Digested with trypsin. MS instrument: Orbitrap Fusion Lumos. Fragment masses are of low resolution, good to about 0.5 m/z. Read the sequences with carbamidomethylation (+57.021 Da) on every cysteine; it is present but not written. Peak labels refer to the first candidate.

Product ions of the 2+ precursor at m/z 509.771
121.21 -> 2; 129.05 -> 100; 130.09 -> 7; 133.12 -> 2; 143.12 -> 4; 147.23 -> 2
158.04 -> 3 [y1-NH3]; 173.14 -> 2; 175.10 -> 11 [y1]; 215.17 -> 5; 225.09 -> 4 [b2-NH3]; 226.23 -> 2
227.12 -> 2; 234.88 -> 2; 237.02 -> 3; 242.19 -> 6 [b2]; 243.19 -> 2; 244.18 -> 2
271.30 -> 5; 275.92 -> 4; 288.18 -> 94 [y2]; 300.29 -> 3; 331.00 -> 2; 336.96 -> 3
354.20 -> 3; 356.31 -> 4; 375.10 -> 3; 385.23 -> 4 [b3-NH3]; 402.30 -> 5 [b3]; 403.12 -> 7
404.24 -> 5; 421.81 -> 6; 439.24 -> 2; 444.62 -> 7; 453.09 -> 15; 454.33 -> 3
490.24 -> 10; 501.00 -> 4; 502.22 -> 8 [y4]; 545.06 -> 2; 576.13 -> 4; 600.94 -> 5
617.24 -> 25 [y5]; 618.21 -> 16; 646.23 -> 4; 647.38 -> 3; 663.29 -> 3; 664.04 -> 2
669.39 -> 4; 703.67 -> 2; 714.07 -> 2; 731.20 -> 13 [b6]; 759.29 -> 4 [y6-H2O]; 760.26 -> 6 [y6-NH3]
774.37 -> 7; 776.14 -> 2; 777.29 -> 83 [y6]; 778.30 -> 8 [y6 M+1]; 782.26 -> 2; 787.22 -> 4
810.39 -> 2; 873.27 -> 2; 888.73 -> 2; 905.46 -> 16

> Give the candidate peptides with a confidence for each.
1. QICDTILR	very strong, 99%

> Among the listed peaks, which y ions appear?
y1, y2, y4, y5 and y6.